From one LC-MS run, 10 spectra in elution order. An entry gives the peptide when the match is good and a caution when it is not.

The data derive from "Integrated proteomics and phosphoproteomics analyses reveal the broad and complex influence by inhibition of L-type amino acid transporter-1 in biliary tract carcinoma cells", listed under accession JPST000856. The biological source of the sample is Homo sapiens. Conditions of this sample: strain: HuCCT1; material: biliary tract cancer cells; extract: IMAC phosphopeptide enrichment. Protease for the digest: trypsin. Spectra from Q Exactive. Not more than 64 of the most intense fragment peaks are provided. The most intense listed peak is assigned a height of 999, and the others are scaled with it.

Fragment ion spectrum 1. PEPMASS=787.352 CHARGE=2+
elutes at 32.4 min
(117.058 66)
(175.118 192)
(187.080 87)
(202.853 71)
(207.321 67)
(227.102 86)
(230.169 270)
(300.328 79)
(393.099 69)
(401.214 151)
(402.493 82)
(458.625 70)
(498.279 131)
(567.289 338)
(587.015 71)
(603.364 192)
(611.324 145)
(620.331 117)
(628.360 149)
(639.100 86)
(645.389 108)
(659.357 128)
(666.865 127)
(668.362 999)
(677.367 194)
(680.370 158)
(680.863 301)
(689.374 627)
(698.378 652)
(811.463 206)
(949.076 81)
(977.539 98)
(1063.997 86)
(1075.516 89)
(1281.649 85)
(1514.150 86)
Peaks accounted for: {"y1": 175.118, "whole tag": 230.169, "b2": 567.289, "y6": 620.331, "y7-H2O": 659.357, "y7": 677.367}
Rank 1: [TMT6plex]-T[Phospho]RS[Phospho]YGSTASVR [0.35] / [TMT6plex]-T[Phospho]RSYGSTAS[Phospho]VR [0.10] / [TMT6plex]-T[Phospho]RSY[Phospho]GSTASVR [0.10] / [TMT6plex]-TRS[Phospho]Y[Phospho]GSTASVR [0.05]
These differ only in where the modification sits.

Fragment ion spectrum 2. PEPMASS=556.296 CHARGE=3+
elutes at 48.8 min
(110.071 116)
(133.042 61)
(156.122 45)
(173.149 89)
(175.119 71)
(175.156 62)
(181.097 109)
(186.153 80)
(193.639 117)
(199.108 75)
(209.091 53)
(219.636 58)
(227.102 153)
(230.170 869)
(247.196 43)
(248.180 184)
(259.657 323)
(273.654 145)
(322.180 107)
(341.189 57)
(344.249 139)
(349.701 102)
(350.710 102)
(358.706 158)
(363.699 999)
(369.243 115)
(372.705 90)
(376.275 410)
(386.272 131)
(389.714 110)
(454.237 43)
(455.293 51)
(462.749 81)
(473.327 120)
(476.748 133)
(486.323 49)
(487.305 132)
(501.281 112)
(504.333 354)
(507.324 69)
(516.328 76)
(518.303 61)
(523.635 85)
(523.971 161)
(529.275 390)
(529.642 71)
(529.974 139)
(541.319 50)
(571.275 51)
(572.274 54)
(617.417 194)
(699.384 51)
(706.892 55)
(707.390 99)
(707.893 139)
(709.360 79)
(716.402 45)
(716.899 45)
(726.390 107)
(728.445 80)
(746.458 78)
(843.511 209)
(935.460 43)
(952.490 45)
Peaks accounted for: {"immonium C(cam)": 133.042, "b1 2+": 193.639, "internal PE-CO": 199.108, "internal PE-H2O": 209.091, "internal PE": 227.102, "whole tag": 230.170, "b2 2+": 273.654, "b3 2+": 322.180, "b4-H3PO4 2+": 363.699, "y1": 376.275, "b1": 386.272, "b6-H3PO4 2+": 476.748, "y2-H2O": 486.323, "y2-NH3": 487.305, "y2": 504.333, "a2": 518.303, "precursor-H3PO4 3+": 523.635, "precursor-H3PO4 3+ iso1": 523.971, "b2-NH3": 529.275, "y3": 617.417, "b4-H3PO4": 726.390, "y4-H2O": 728.445, "y4": 746.458, "y5": 843.511, "b6-H3PO4": 952.490}
Rank 1: [TMT6plex]-RC[Carbamidomethyl]PT[Phospho]PEIQK[TMT6plex] [0.99]

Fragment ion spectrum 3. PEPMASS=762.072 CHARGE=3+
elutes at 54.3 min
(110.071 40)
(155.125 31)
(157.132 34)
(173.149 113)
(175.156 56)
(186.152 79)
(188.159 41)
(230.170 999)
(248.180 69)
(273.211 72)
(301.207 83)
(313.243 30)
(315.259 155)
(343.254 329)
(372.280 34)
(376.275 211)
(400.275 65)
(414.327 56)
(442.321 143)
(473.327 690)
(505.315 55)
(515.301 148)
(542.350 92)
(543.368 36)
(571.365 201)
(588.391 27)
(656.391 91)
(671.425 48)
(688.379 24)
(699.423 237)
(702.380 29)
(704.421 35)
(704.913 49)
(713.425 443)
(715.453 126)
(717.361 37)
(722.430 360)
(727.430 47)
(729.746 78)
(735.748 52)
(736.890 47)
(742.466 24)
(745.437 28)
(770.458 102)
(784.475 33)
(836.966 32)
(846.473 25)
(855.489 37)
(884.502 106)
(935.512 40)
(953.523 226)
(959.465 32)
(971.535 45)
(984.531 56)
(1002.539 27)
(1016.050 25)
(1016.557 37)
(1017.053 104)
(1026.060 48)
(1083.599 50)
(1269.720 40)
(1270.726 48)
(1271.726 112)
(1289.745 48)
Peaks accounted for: {"whole tag": 230.170, "a1": 273.211, "b1": 301.207, "a2": 372.280, "y1": 376.275, "b2": 400.275, "y2": 505.315, "b3": 515.301, "y6-H3PO4 2+": 571.365, "y4": 715.453, "y5-H3PO4": 784.475}
Rank 1: [TMT6plex]-AVDSNNQSK[TMT6plex]S[Phospho]PLEK[TMT6plex] [0.85]

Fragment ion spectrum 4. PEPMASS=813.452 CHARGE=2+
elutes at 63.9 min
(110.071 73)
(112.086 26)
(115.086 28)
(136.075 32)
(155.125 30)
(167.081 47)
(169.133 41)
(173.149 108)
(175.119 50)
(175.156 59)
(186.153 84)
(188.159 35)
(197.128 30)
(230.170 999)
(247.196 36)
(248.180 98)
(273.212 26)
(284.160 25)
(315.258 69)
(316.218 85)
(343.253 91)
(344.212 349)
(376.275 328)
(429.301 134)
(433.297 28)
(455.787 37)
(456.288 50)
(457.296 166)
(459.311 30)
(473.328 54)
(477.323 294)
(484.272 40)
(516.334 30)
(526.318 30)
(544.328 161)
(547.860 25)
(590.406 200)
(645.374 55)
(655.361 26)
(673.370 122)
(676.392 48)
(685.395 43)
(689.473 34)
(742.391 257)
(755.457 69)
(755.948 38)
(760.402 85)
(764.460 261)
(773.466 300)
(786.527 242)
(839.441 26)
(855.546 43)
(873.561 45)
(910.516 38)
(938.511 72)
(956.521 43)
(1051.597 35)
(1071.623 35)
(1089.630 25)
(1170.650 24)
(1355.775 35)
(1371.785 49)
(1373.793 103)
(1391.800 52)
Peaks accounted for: {"internal PV-CO": 169.133, "internal PV": 197.128, "whole tag": 230.170, "a1": 316.218, "b1": 344.212, "y1": 376.275, "a2": 429.301, "b2": 457.296, "y2-H2O": 459.311, "y2": 477.323, "a3": 516.334, "b3-H2O": 526.318, "b3": 544.328, "y3": 590.406, "a4": 645.374, "b4-H2O": 655.361, "b4": 673.370, "y4": 689.473, "b5-H3PO4": 742.391, "precursor-H3PO4 2+": 764.460, "y5": 786.527, "b6-H3PO4": 839.441, "y6-H3PO4": 855.546, "b7-H3PO4": 938.511, "b8-H3PO4": 1051.597, "y8-H3PO4": 1071.623}
Rank 1: [TMT6plex]-NLSES[Phospho]PVITK[TMT6plex] [0.99]

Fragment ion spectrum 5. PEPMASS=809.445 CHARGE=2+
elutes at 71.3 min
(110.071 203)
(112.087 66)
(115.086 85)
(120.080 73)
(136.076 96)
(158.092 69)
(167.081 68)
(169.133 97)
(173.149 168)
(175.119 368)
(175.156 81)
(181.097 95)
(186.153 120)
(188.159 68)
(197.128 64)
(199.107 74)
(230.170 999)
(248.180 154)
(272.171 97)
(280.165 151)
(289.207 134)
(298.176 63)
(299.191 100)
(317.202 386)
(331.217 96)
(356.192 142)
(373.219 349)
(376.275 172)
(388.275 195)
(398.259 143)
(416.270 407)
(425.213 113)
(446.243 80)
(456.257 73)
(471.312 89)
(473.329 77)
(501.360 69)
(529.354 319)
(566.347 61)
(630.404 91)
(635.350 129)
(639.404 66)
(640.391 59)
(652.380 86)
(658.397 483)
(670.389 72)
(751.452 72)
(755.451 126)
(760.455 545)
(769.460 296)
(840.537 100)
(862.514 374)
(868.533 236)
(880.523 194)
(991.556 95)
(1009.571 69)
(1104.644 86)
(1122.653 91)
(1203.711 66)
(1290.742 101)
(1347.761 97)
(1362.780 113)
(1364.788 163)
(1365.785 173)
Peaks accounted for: {"immonium R-NH3": 112.087, "y1-NH3": 158.092, "internal PV-CO": 169.133, "y1": 175.119, "internal PT-H2O": 181.097, "internal PV": 197.128, "internal PT": 199.107, "whole tag": 230.170, "a1": 289.207, "b1": 317.202, "y3-NH3": 356.192, "y3": 373.219, "a2": 388.275, "b2-H2O": 398.259, "b2": 416.270, "y4-H3PO4": 456.257, "a3": 501.360, "b3": 529.354, "a4": 630.404, "b4-H2O": 640.391, "y6-H3PO4": 652.380, "b4": 658.397, "b5": 755.451, "precursor-H3PO4 2+": 760.455, "a6": 840.537, "y8-H3PO4": 862.514, "b6": 868.533, "y9-H3PO4": 991.556, "y10-H3PO4": 1104.644, "y11-H3PO4": 1203.711}
Rank 1: [TMT6plex]-SVIEPLPVT[Phospho]PTR [0.99]

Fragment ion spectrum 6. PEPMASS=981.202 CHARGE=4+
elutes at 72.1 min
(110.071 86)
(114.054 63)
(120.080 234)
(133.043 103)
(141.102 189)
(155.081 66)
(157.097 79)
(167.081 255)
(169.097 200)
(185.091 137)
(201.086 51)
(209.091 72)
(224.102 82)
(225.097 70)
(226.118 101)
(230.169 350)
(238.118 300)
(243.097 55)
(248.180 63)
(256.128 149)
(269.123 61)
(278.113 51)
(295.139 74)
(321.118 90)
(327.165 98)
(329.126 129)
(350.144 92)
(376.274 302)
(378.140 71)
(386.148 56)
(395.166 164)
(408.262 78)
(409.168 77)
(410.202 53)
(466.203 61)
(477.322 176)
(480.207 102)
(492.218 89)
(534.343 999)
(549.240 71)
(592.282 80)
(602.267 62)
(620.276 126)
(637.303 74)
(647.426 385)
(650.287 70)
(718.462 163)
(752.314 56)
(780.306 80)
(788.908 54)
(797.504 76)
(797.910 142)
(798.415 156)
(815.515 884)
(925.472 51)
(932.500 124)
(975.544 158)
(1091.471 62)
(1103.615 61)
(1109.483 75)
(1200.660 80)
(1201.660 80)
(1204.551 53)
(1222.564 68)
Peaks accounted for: {"immonium H": 110.071, "b1": 114.054, "immonium F": 120.080, "immonium C(cam)": 133.043, "internal AP-CO": 141.102, "internal PG": 155.081, "internal PS-CO": 157.097, "internal PS-H2O": 167.081, "internal AP": 169.097, "internal PS": 185.091, "internal AE": 201.086, "internal SH": 225.097, "internal APG": 226.118, "whole tag": 230.169, "internal PSA-H2O": 238.118, "b2": 243.097, "internal PSA": 256.128, "internal PGGG": 269.123, "internal PSAA": 327.165, "internal AC[Carbamidomethyl]P": 329.126, "y1": 376.274, "internal PGAC[Carbamidomethyl]": 386.148, "y6 2+": 408.262, "b4-H2O": 409.168, "internal PSAPG": 410.202, "y2": 477.322, "b5-H2O": 480.207, "y3": 534.343, "y4": 647.426, "y5": 718.462, "y6-H2O": 797.504, "y16-H3PO4 2+": 797.910, "y16-H3PO4 2+ iso1": 798.415, "y6": 815.515, "y19-H3PO4 2+": 925.472, "y7": 975.544, "b11-H2O": 1091.471, "b11": 1109.483, "y10": 1200.660, "y10 iso1": 1201.660, "b12-H2O": 1204.551, "b12": 1222.564}
Rank 1: [Acetyl]-AEPSAATQSHSISSSSFGAEPSAPGGGGS[Phospho]PGAC[Carbamidomethyl]PALGTK[TMT6plex] [0.80]

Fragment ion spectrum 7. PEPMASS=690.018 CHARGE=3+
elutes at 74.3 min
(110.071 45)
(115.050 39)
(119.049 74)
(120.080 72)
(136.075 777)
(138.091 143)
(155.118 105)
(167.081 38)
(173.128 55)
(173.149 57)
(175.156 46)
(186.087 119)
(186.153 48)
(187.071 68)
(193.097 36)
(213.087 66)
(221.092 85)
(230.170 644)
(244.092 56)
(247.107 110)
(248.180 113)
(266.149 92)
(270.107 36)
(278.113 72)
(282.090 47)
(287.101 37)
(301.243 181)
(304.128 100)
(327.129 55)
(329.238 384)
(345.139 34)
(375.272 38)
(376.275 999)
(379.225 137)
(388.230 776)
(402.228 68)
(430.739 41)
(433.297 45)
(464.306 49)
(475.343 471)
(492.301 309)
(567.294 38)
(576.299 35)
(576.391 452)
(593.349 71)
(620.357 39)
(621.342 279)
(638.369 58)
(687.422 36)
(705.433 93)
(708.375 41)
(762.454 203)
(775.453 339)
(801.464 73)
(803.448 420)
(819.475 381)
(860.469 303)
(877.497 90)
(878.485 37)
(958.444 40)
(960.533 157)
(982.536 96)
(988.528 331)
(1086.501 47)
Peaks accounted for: {"internal GG": 115.050, "immonium Y": 136.075, "internal GQ": 186.087, "internal GE": 187.071, "internal YG-CO": 193.097, "internal YG": 221.092, "whole tag": 230.170, "internal GGE": 244.092, "internal YGG": 278.113, "a1": 301.243, "b1": 329.238, "internal GGET": 345.139, "y1": 376.275, "a2": 464.306, "y2": 475.343, "b2": 492.301, "y3": 576.391, "a3": 593.349, "b3": 621.342, "y4-H2O": 687.422, "y4": 705.433, "y5": 762.454, "y6-H2O": 801.464, "b5-H3PO4": 803.448, "y6": 819.475, "b6-H3PO4": 860.469, "b6": 958.444, "y7": 982.536, "b7-H3PO4": 988.528, "b7": 1086.501}
Rank 1: [TMT6plex]-VYES[Phospho]IGQYGGETVK[TMT6plex] [0.99]

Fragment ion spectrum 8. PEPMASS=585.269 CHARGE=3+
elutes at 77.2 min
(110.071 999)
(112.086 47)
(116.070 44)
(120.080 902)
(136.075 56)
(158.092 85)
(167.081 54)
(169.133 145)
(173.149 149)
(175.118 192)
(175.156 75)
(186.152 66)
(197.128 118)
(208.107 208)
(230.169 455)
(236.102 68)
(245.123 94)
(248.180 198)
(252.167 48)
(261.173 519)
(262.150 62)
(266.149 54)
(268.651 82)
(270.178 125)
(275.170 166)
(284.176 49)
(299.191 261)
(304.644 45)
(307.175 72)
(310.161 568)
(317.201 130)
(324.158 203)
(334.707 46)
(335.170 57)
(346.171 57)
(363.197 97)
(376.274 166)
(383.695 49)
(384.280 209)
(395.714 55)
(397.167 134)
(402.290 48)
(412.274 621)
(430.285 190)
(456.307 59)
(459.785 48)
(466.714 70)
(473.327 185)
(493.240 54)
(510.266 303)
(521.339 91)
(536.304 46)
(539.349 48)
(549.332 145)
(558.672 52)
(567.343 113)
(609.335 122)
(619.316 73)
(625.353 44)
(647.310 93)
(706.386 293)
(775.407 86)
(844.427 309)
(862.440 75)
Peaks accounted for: {"immonium H": 110.071, "immonium R-NH3": 112.086, "immonium F": 120.080, "y1-NH3": 158.092, "internal PV-CO": 169.133, "y1": 175.118, "internal PV": 197.128, "whole tag": 230.169, "y2-NH3": 245.123, "y2": 262.150, "b3-H3PO4 2+": 275.170, "b3 2+": 324.158, "y3-NH3": 346.171, "y3": 363.197, "b1": 397.167, "b2-H3PO4": 412.274, "y4-NH3": 493.240, "y4": 510.266, "b3-H3PO4": 549.332, "y5": 609.335, "a3": 619.316, "b3": 647.310, "y6": 706.386, "y7-H3PO4": 775.407, "y8-H3PO4": 862.440}
Rank 1: [TMT6plex]-S[Phospho]IHFSS[Phospho]PVFTSR [0.90] / [TMT6plex]-S[Phospho]IHFS[Phospho]SPVFTSR [0.05]
These differ only in where the modification sits.

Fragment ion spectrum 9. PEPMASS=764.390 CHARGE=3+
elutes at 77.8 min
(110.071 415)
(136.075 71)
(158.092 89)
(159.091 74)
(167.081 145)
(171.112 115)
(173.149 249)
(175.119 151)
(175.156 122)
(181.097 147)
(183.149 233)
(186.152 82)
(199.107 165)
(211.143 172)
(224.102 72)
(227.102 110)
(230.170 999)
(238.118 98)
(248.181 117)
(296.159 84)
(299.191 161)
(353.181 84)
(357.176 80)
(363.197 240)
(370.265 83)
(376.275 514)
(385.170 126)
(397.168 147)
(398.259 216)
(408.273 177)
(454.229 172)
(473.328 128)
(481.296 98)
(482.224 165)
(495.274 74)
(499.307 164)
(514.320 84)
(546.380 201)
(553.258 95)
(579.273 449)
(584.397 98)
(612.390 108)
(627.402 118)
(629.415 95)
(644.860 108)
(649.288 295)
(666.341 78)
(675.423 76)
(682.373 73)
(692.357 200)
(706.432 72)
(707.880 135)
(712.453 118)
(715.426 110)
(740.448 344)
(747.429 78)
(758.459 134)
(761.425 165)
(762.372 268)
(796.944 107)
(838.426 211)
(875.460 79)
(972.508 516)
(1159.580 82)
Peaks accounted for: {"y1-NH3": 158.092, "y1": 175.119, "whole tag": 230.170, "internal PPT": 296.159, "internal PPTG": 353.181, "y3": 363.197, "internal PTGE": 385.170, "b1": 397.168, "b2-H3PO4": 398.259, "internal PPTGE": 482.224, "b3-H3PO4": 499.307, "b3-H2O": 579.273, "b4-H3PO4": 612.390, "y6": 649.288, "b4-H2O": 692.357, "b5-H3PO4": 740.448, "y7": 762.372, "b5": 838.426, "y8": 875.460, "y9": 972.508}
Rank 1: [TMT6plex]-S[Phospho]VTIQPPTGEPLLGNDSTR [0.99]

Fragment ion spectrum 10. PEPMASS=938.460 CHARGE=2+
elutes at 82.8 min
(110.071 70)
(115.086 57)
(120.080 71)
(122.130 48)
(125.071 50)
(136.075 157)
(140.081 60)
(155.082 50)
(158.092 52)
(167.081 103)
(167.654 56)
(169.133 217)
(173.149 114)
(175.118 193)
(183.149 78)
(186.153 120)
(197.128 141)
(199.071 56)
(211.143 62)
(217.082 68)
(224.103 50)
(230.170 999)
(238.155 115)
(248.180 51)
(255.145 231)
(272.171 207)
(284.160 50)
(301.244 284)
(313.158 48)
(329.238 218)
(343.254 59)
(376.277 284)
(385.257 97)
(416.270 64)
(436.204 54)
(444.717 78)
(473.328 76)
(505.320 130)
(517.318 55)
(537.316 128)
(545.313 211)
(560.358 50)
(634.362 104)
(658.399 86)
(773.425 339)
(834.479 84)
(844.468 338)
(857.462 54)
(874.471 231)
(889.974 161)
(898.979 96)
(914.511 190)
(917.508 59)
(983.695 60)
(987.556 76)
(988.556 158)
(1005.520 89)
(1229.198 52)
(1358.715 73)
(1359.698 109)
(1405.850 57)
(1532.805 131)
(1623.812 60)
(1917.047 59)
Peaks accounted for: {"immonium Y": 136.075, "y1-NH3": 158.092, "y1": 175.118, "whole tag": 230.170, "y2-NH3": 255.145, "y2": 272.171, "a1": 301.244, "b1": 329.238, "y3": 385.257, "b2": 416.270, "a3": 517.318, "b3": 545.313, "b4": 658.399, "b5": 773.425, "b6": 874.471, "b7": 987.556, "y8-H3PO4": 1005.520}
Rank 1: [TMT6plex]-VSELDTIYC[Carbamidomethyl]T[Phospho]LPR [0.90] / [TMT6plex]-VSELDTIY[Phospho]C[Carbamidomethyl]TLPR [0.05]
These differ only in where the modification sits.